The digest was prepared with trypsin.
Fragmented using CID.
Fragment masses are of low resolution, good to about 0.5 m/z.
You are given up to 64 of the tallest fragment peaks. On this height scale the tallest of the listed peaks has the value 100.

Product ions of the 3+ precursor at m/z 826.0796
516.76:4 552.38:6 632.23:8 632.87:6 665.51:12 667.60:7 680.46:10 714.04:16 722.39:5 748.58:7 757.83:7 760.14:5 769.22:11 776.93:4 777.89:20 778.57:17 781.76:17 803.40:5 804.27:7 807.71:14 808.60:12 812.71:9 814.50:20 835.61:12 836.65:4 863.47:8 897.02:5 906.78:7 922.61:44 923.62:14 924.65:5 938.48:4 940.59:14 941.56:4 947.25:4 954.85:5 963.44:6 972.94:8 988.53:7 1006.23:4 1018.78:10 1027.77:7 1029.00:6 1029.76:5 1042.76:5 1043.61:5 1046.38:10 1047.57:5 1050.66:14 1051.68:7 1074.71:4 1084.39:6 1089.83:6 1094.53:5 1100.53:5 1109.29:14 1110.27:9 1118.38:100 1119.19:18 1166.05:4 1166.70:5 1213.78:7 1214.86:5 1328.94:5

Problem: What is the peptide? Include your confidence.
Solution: LQGSFSKDPSTDYQSGLLELYK (confident)

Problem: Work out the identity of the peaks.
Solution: 552.38 -> y4, 665.51 -> y5 +L, 778.57 -> y6 +L, 835.61 -> y7 +G, 922.61 -> y8 +S, 1050.66 -> y9 +Q, 1213.78 -> y10 +Y, 807.71 -> y14²⁺, 1046.38 -> y18²⁺, 1089.83 -> y19²⁺ +S, 1118.38 -> y20²⁺ +G, 748.58 -> b7, 863.47 -> b8 +D, 632.23 -> b12²⁺, 714.04 -> b13²⁺ +Y, 777.89 -> b14²⁺ +Q, 1109.29 -> y20-H2O²⁺, 1018.78 -> b19-H2O²⁺, 836.65 -> y7 isotope, 923.62 -> y8 isotope, 1051.68 -> y9 isotope, 1214.86 -> y10 isotope

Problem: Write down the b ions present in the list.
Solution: b7, b8, b12, b13 and b14.

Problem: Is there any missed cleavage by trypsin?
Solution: The count is 1, after K7.

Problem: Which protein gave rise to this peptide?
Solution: DNA-directed RNA polymerase subunit beta (rpoB, A0A1M5ZRY5, Butyrivibrio fibrisolvens), residues 221 to 242.

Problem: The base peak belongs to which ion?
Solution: Ion: y20²⁺. m/z: 1118.38. Corresponds to the last 20 residues (GSFSKDPSTDYQSGLLELYK), charge 2+.